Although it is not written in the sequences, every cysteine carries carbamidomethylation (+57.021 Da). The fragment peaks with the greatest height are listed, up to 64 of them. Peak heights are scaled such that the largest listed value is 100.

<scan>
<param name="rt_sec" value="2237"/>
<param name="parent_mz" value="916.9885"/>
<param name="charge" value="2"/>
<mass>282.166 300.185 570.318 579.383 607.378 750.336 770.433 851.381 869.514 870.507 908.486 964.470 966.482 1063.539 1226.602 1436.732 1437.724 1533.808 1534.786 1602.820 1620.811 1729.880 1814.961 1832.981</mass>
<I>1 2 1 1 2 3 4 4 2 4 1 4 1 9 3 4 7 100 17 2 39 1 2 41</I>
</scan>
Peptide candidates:
1. LVSPPLYVLTSQCLDK, 0.99
Formula: C83H137N19O25S; Mass error: -7.0 ppm; Share of listed intensity explained: 89%; Bond coverage: 8 of 15; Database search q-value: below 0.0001; Source protein: Eukaryotic translation initiation factor 2 subunit alpha (PDIGIT_LOCUS4385, A0A9W4XSN6); Position in protein: 222-237; Protein's organism: Periconia digitata; Precursor neutral mass: 1831.962 Da; Residues whose order the peaks leave open: L1-V2, P5-L6, S11-K16
Peak assignments:
750.336 y6
851.381 y7
964.470 y8
1063.539 y9
1226.602 y10
1436.732 y12
1533.808 y13
1620.811 y14
300.185 b3
607.378 b6
770.433 b7
869.514 b8
1602.820 y14-H2O
579.383 a6
908.486 prec-NH3^2
1832.981 prec
1437.724 y12 M+1

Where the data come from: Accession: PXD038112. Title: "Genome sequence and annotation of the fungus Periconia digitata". The sample is from Periconia digitata. The protein sample was treated with trypsin for digestion. For these measurements the instrument was timsTOF Pro.